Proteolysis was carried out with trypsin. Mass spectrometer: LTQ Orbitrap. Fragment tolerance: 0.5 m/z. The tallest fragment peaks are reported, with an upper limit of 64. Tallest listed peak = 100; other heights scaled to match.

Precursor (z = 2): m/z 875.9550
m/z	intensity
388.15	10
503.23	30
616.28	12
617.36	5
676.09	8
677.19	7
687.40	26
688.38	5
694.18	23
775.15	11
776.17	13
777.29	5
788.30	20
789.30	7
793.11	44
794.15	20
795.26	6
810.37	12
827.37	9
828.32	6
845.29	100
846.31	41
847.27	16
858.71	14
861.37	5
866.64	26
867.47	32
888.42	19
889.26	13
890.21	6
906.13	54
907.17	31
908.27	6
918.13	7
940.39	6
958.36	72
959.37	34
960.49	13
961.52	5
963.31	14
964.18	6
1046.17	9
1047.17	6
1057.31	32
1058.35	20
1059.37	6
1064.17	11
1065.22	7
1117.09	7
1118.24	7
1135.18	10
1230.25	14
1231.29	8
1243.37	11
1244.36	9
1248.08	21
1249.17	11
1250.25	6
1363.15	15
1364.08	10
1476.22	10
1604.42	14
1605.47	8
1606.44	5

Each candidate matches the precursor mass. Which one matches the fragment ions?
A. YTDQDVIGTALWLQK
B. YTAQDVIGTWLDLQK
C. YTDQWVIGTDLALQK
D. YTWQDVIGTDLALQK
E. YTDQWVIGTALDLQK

E, peptide YTDQWVIGTALDLQK. Matched b and y ions by option: 7 for A, 8 for B, 15 for C, 14 for D and 17 for E.

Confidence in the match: 99%
Interpreted peaks: {"388.15": "y3", "503.23": "y4", "616.28": "y5", "687.40": "y6", "788.30": "y7", "845.29": "y8", "958.36": "y9", "1057.31": "y10", "1243.37": "y11", "694.18": "b5", "793.11": "b6", "906.13": "b7", "963.31": "b8", "1064.17": "b9", "1135.18": "b10", "1604.42": "b14", "827.37": "y8-H2O", "940.39": "y9-H2O", "676.09": "b5-H2O", "775.15": "b6-H2O", "776.17": "b6-NH3", "888.42": "b7-H2O", "866.64": "prec-H2O 2+", "617.36": "y5 M+1", "688.38": "y6 M+1", "777.29": "b6-NH3 M+1", "789.30": "y7 M+1", "794.15": "b6 M+1", "846.31": "y8 M+1", "907.17": "b7 M+1", "959.37": "y9 M+1", "964.18": "b8 M+1", "1058.35": "y10 M+1", "1065.22": "b9 M+1", "1244.36": "y11 M+1", "1605.47": "b14 M+1"}